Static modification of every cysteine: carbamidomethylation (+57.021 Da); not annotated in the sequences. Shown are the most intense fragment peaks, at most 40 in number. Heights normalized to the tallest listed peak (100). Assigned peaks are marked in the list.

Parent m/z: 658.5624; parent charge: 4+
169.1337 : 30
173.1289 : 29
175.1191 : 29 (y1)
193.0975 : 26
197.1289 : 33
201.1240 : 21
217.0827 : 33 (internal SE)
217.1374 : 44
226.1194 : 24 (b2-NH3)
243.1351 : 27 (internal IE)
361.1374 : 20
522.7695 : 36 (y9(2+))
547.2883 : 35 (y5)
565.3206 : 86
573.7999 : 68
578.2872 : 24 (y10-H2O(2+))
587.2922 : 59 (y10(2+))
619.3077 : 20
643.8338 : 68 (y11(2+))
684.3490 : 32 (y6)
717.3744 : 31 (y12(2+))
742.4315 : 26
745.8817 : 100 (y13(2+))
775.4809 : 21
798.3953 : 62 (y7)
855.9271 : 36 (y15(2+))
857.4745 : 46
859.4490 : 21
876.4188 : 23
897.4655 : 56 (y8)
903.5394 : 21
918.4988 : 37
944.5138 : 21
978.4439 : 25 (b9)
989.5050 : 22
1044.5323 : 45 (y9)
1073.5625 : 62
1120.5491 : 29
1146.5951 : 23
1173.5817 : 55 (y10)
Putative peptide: NKQNGYSEGYGFIEFVNHATAER
Conf.: confident
Modifications: none
Precursor error: +2.1 ppm
Explained intensity: 52%
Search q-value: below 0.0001
Order not fixed by the main ion series: N1-E8, A19-E22

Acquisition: The sample was prepared from Arabidopsis thaliana. Total protein from 11-day-old whole seedlings, chloroform-methanol precipitation, urea lysis, DTT/iodoacetamide, overnight tryptic digestion, C18 desalting; label-free LC-MS/MS on an Orbitrap Fusion Lumos. The sample: material: whole seedlings; time: 11 days old. Peptides were generated by digestion with trypsin. Acquired on Orbitrap Fusion Lumos with HCD.